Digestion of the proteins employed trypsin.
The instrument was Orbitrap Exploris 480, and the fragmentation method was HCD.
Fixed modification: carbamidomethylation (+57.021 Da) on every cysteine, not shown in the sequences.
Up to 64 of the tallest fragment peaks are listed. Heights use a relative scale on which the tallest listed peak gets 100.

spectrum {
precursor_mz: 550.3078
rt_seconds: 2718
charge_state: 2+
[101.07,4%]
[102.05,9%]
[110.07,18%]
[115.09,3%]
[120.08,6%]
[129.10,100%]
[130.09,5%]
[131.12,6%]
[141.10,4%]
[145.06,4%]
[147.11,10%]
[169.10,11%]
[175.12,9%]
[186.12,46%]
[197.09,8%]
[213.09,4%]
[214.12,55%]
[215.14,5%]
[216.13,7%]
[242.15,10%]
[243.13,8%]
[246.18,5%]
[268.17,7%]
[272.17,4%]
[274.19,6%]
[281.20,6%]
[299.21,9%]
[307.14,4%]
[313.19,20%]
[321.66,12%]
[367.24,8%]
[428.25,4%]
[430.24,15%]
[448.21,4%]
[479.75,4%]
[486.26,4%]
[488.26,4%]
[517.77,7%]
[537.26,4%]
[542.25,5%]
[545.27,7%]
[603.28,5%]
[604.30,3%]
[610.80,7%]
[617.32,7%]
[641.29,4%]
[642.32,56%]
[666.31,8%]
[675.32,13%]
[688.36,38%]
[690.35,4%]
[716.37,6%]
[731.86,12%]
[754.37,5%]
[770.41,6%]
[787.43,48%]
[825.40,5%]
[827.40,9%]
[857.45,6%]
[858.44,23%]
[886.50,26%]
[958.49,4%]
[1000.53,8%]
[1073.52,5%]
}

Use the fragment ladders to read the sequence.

Precursor (2+) at m/z 550.3078: neutral mass 1098.601 Da.

The y ions, taken from the C-terminus, build up from water plus a proton (19.018):
y1 147.11: +128.09 = K
y2 246.18: +99.07 = V
y(n) 617.32: +371.14 = a gap of unknown composition
y(n) 688.36: +71.04 = A
y(n) 787.43: +99.07 = V
y(n) 886.50: +99.07 = V
y(n) 1000.53: +114.03 = N
Delta (MH+ - last y): 99.08 = V

Reading from the N-terminal end, the b series starts at a proton (1.007):
b2 214.12: +213.11 = possibly G + R, or N + V (order not shown)
b3 313.19: +99.07 = V

Putting the steps together: VNVVA(371.14 Da)VK. This is not a full sequence.

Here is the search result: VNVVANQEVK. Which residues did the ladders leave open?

Gap 371.14 -> NQE (371.144)
Whole peptide: calculated 1098.603 Da, measured 1098.601.

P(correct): 99%
Fragment ions: 101.07: imm Q | 102.05: imm E | 129.10: y_1-H2O | 130.09: y_1-NH3 | 147.11: y_1 | 186.12: a_2 | 197.09: b_2-NH3 | 214.12: b_2 | 246.18: y_2 | 313.19: b_3 | 617.32: y_5 | 688.36: y_6 | 770.41: y_7-NH3 | 787.43: y_7 | 886.50: y_8 | 1000.53: y_9
Likely interfering peptide: GKIEFDTSKPDGTPR, charge 3, m/z 549.95; its peaks: 175.12: y_1 | 272.17: y_2 | 299.21: b_3 | 428.25: b_4 | 430.24: y_4 | 545.27: y_5 | 642.32: y_6 | 857.45: y_8 | 958.49: y_9 | 1073.52: y_10